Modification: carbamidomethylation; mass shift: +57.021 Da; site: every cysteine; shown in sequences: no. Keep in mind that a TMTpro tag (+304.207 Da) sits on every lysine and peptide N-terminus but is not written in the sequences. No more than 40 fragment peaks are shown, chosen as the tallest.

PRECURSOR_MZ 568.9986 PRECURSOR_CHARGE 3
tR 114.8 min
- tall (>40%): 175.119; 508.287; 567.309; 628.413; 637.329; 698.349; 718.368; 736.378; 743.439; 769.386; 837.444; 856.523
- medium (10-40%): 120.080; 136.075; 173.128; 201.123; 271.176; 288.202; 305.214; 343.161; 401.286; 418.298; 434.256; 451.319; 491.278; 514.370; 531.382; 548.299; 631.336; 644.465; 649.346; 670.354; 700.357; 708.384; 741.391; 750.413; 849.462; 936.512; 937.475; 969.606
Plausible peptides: {"EGGTSILDNLLLR": 0.99}
Modifications: only the fixed ones
Precursor mass error: -0.2 ppm
Matched intensity: 50%
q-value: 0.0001
Precursor neutral mass: 1703.974 Da
Order not fixed by the main ion series: none
Annotation: y1 175.119; y2 288.202; y3 401.286; y4 514.370; y5 628.413; y6 743.439; y7 856.523; y8 969.606; b1 434.256; b2 491.278; b3 548.299; b4 649.346; b5 736.378; b6 849.462; y2-NH3 271.176; b4-H2O 631.336; b5-H2O 718.368; a5 708.384; internal-SI-CO 173.128; internal-SI 201.123; internal-LDN 343.161; tag ion 305.214

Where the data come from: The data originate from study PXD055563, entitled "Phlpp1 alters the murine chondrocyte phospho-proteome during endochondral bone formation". The origin of the sample is Mus musculus. Recorded for this sample: material: chondrocytes; extract: total protein (unenriched); fraction: 11. Cleavage enzyme: trypsin. For these measurements the instrument was Orbitrap Fusion Lumos.